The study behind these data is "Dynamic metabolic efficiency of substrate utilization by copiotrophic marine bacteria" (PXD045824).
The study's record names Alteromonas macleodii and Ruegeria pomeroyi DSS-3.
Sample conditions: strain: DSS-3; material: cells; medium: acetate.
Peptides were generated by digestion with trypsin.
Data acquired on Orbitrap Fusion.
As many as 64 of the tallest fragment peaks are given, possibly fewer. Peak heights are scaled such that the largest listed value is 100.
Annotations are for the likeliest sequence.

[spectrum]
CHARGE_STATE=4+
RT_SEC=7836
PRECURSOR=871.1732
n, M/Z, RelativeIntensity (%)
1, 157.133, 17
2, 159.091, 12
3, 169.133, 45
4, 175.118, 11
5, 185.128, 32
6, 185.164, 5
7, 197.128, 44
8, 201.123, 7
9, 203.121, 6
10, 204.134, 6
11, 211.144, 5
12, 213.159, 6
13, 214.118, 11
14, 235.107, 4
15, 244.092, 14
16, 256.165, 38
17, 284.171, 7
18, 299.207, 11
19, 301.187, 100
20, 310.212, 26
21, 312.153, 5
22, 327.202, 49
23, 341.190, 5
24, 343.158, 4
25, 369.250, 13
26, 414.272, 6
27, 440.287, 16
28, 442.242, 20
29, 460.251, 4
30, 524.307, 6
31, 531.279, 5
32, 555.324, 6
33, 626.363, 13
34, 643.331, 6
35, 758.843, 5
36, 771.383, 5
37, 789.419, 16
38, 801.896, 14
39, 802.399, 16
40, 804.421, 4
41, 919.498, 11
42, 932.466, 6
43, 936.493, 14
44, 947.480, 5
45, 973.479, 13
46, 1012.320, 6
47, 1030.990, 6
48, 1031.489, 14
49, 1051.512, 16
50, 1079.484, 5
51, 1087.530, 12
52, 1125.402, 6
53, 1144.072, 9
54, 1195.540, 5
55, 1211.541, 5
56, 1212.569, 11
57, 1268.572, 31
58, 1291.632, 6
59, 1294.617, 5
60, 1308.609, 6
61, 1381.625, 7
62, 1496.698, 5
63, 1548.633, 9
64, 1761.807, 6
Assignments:
1268.572 y11
442.242 y4
789.419 y7
1051.512 y9
936.493 y8
626.363 y6
284.171 y2
555.324 y5
1211.541 y10
341.190 y3
1496.698 y13
Likeliest peptide: GVPVLVDGSQGAVHMPVDVQDLGC[+57.0215]DFYAITGHK
Conf.: fairly confident
Modifications: carbamidomethylation on C24; Formula: C153H237N41O48S2; Calculated mass: 3480.6806 Da; Precursor error: -4.9 ppm; Bonds covered: 11 of 32; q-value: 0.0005; From protein: Cysteine desulfurase (sufS, Q5LRV9); Protein positions: 193-225; Neutral mass: 3480.664 Da